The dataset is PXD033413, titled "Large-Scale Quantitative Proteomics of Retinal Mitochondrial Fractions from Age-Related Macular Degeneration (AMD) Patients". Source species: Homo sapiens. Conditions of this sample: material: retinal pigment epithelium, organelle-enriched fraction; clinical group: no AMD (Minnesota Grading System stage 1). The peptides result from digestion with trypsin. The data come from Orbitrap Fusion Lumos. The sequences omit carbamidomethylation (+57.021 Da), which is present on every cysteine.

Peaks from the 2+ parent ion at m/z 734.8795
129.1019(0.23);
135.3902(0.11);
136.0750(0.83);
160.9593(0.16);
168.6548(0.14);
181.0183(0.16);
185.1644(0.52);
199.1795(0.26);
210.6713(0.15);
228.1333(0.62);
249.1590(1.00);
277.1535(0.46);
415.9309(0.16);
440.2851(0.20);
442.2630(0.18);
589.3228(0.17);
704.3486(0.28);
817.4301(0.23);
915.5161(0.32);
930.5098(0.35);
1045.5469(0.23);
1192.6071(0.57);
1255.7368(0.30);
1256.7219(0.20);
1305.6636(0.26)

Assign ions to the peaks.
- y5, 589.3228
- y6, 704.3486
- y7, 817.4301
- y8, 930.5098
- y9, 1045.5469
- y10, 1192.6071
- b2, 277.1535
- y1-H2O, 129.1019
- y4-H2O, 442.2630
- a2, 249.1590
- Y immonium, 136.0750

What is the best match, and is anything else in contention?
YLFDLLDELAEK (very strong, 99%)

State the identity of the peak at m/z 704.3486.
m/z 704.3486 corresponds to y6, i.e. the last 6 residues (DELAEK), charge 1+.

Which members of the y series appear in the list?
y5, y6, y7, y8, y9 and y10.

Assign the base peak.
Assignment for m/z 249.1590: a2, i.e. the first 2 residues (YL), charge 1+, minus CO.

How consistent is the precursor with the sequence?
Error -3.6 ppm vs. calculated m/z 734.8821.